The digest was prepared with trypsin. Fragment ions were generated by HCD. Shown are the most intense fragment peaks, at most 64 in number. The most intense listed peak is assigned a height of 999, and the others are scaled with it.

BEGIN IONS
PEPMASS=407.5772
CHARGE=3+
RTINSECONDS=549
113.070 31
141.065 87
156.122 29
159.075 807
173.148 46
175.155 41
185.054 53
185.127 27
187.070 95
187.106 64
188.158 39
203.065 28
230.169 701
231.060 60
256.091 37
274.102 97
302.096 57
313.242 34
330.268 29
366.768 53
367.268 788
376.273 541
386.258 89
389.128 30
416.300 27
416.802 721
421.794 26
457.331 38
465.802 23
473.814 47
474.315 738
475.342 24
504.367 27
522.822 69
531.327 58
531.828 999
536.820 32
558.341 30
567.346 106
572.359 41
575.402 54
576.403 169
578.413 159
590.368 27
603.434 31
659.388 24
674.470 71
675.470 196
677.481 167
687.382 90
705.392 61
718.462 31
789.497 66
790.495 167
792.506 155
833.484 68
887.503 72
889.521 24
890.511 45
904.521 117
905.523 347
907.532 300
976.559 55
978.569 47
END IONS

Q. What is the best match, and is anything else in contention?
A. SADDVK(+229.16)K(+229.16) - high, 99%

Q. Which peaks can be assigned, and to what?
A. y5^2+ = 531.828, b2 = 159.075, y2^2+ = 367.268, y4^2+ = 474.315, y3^2+ = 416.802, whole tag = 230.169, y1 = 376.273, y6^2+ = 567.346, b3 = 274.102, int(AD) = 187.070, int(DDVK(+229.16)) = 687.382, b2-H2O = 141.065, y5-H2O^2+ = 522.822, int(DD) = 231.060, int(ADD) = 302.096, int(DVK(+229.16)) = 572.359, int(VK(+229.16)) = 457.331, b3-H2O = 256.091, y6-H2O^2+ = 558.341, b4 = 389.128, int(DD-CO) = 203.065, y4-NH3^2+ = 465.802

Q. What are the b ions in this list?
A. b2, b3 and b4.